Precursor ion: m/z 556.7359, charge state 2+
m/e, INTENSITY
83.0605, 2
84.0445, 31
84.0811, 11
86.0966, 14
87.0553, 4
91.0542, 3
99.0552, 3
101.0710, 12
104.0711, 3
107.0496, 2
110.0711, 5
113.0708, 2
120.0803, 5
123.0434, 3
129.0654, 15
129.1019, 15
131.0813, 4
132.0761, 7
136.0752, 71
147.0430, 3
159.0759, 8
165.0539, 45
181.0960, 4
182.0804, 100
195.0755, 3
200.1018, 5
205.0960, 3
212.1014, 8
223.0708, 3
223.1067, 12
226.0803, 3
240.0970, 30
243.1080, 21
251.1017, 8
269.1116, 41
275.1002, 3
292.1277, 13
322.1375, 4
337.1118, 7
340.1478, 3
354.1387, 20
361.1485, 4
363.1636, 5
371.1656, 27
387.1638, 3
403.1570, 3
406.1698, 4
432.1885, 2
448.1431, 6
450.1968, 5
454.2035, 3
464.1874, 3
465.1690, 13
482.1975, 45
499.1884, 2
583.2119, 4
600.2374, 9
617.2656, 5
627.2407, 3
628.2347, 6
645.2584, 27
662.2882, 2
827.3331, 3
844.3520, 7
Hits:
- (-17.03)-QQNQYQASY - confident, 99%
Mods: cyclisation to pyroglutamate on the N-terminus | Elemental formula: C48H65N13O18 | Theoretical neutral mass: 1111.4571 Da | Bond coverage: 7 of 8 | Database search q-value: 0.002 | Taxon: Homo sapiens
Annotation: 182.08 is y1+ | 269.11 is y2+ | 340.15 is y3+ | 240.10 is b2+ | 354.14 is b3+ | 482.20 is b4+ | 645.26 is b5+ | 844.35 is b7+ | 251.10 is y2-H2O+ | 322.14 is y3-H2O+ | 450.20 is y4-H2O+ | 223.07 is b2-NH3+ | 337.11 is b3-NH3+ | 464.19 is b4-H2O+ | 465.17 is b4-NH3+ | 628.23 is b5-NH3+ | 827.33 is b7-NH3+ | 84.04 is a1+ | 212.10 is a2+ | 454.20 is a4+ | 617.27 is a5+ | 131.08 is int. AS-CO | 159.08 is int. AS | 200.10 is int. QA | 243.11 is int. QN | 292.13 is int. QY | 363.16 is int. YQA | 371.17 is int. QNQ | 406.17 is int. NQY | 87.06 is Imm-N | 101.07 is Imm-Q | 136.08 is Imm-Y

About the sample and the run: The sample comes from Homo sapiens. The workflow contained no protease digestion step. Which instrument? Q Exactive HF.